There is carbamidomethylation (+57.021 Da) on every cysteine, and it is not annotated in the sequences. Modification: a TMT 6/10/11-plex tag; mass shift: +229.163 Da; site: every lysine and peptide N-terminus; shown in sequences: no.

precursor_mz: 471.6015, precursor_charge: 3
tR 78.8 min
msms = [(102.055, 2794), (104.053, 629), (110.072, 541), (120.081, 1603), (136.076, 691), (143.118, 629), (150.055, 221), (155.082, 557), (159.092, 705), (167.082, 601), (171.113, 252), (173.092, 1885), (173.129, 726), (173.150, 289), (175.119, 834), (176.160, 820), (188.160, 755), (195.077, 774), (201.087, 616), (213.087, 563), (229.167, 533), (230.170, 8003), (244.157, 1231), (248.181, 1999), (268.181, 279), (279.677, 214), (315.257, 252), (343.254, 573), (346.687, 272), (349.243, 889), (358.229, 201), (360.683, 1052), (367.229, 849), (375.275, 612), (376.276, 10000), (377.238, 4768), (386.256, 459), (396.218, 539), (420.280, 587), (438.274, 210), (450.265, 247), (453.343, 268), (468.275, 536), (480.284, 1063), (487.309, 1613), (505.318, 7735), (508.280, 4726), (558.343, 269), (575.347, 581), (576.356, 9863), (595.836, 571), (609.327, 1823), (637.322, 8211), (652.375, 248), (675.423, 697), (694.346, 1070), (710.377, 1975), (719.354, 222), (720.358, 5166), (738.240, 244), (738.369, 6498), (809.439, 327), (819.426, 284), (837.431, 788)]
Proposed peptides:
#1 FMETVAEK, confident, 99%
Elemental formula: C58[13C]8H107N11[15N]2O18S
Mass error: +2.8 ppm
Matched intensity: 81%
Bond coverage: 7 of 7
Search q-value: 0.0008
Protein match: Clusterin (CLU, A0ABI7ZKA1)
Protein positions: 439-446
Species: Felis catus
Measured neutral mass: 1411.783 Da
Identified fragments: 102.055 immonium E, 104.053 immonium M, 120.081 immonium F, 143.118 int. VA-CO, 171.113 int. VA, 173.092 int. AE-CO, 201.087 int. AE, 230.170 cleaved tag, 244.157 y(2)-H2O++, 279.677 y(3)-H2O++, 349.243 a(1), 376.276 y(1), 377.238 b(1), 480.284 a(2), 487.309 y(2)-H2O, 505.318 y(2), 508.280 b(2), 558.343 y(3)-H2O, 576.356 y(3), 609.327 a(3), 637.322 b(3), 675.423 y(4), 710.377 a(4), 720.358 b(4)-H2O, 738.369 b(4), 809.439 a(5), 819.426 b(5)-H2O, 837.431 b(5)

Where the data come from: The biological material was derived from Felis catus. Serum proteins reduced (DTT), alkylated (IAA), acetone-precipitated, trypsin-digested, TMT sixplex labelled with pooled internal standard (126); nanoLC C18 120 min gradient on Q Exactive Plus, positive DDA Top8, HCD. The sample: material: serum. The digesting enzyme was trypsin.